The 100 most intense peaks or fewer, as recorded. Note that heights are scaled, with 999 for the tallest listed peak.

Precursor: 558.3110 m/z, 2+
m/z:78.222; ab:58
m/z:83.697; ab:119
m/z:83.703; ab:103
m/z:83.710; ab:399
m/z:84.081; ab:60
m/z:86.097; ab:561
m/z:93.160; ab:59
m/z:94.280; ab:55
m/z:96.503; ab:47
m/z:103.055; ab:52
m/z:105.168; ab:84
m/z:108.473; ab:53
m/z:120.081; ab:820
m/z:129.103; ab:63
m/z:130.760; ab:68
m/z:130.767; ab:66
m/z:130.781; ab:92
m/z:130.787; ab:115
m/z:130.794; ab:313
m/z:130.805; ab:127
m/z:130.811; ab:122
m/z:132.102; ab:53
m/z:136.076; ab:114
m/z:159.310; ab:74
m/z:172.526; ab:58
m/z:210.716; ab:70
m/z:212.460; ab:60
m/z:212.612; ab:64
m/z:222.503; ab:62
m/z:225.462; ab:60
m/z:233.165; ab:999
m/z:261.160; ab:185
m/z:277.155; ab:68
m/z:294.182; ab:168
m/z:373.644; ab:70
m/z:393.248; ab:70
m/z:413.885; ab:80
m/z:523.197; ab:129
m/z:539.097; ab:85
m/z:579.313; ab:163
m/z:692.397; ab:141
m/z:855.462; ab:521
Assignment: FIYLGEVFK
Confidence: 0.99
Not ruled out: none
Chemical formula: C57H82N10O13; Bond coverage: 5 of 8; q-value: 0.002; Protein match: Presenilin-1 (PSEN1, P49768); Precursor neutral mass: 1114.607 Da; Order not shown by the fragments: F1-I2, G5-E6, F8-K9
Ion assignments: immonium K-NH3 = 84.08 | immonium L/I = 86.10 | immonium F = 120.08 | y_1-H2O = 129.10 | immonium Y = 136.08 | a_2 = 233.17 | b_2 = 261.16 | y_2-NH3 = 277.16 | y_2 = 294.18 | y_3 = 393.25 | y_5 = 579.31 | y_6 = 692.40 | y_7 = 855.46

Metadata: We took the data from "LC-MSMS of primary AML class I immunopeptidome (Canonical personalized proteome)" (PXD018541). The sample was sourced from Homo sapiens. Conditions of this sample: material: leukemic blasts; clinical group: acute myeloid leukemia; extract: MHC class I peptides. These are peptides measured without any protease digest. The mass spectrometer used for acquisition was Q Exactive HF.